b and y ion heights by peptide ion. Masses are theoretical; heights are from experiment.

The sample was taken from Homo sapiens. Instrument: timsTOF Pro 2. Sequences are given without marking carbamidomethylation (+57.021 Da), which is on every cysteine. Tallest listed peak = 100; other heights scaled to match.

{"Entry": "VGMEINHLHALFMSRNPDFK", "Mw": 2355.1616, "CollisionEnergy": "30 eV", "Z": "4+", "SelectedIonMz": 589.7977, "msms": [[294.1812,59,"y2"],[516.2582,65,"b9 2+"],[620.3038,38,"y5"],[627.8186,42,"y10 2+"],[663.3372,61,"y11 2+"],[731.8666,69,"y12 2+"],[747.3732,100,"b13 2+"],[776.4050,34,"y6"],[788.4086,40,"y13 2+"],[856.9381,43,"y14 2+"],[913.9596,34,"y15 2+"],[970.5016,24,"y16 2+"],[1035.0229,30,"y17 2+"],[1141.5459,55,"y9"]]}

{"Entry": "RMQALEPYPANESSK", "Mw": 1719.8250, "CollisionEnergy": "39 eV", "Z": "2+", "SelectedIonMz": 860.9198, "msms": [[234.1448,100,"y2"],[288.1489,88,"b2"],[450.2195,7,"y4"],[487.2446,65,"b4"],[729.3712,76,"b6"],[732.3522,43,"y7"],[989.4873,61,"b8"],[992.4683,43,"y9"],[1157.5771,48,"b10"]]}

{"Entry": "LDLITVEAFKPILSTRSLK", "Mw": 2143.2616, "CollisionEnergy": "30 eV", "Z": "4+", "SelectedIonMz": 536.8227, "msms": [[229.1183,55,"b2"],[342.2024,32,"b3"],[455.2864,4,"b4"],[507.8189,10,"y9 2+"],[571.8664,31,"y10 2+"],[604.3777,35,"y5"],[645.4006,50,"y11 2+"],[680.9192,52,"y12 2+"],[691.4097,22,"y6"],[745.4405,54,"y13 2+"],[794.9747,20,"y14 2+"],[804.4938,90,"y7"],[845.4985,92,"y15 2+"],[855.4822,33,"b8"],[899.5273,8,"b16 2+"],[902.0406,54,"y16 2+"],[917.5778,27,"y8"],[1014.6306,100,"y9"],[1142.7256,24,"y10"],[1289.7939,20,"y11"]]}

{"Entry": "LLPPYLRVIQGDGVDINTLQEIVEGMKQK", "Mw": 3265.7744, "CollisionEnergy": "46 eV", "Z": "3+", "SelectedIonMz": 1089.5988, "msms": [[591.3283,85,"y5"],[595.3159,45,"y10 2+"],[702.3818,75,"y12 2+"],[720.3709,39,"y6"],[761.4431,46,"b14 2+"],[818.9565,79,"b15 2+"],[819.4393,22,"y7"],[873.4587,38,"y15 2+"],[875.4985,100,"b16 2+"],[932.5200,57,"b17 2+"],[932.5234,42,"y8"],[951.5037,89,"y17 2+"],[952.5978,33,"b8"],[983.0438,61,"b18 2+"],[1065.6819,65,"b9"],[1103.6151,62,"b20 2+"],[1189.6245,59,"y10"],[1517.7992,6,"y13"]]}

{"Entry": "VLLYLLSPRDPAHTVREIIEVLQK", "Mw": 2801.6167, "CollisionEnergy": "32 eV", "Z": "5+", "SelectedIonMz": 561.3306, "msms": [[275.1714,45,"y2"],[388.2554,69,"y3"],[487.3239,92,"y4"],[489.3072,100,"b4"],[613.8770,73,"y10 2+"],[616.3665,37,"y5"],[732.9303,71,"y12 2+"],[816.9752,68,"y14 2+"],[842.5346,56,"y7"],[874.4887,39,"y15 2+"],[1037.5940,92,"b18 2+"],[1044.5817,73,"y18 2+"]]}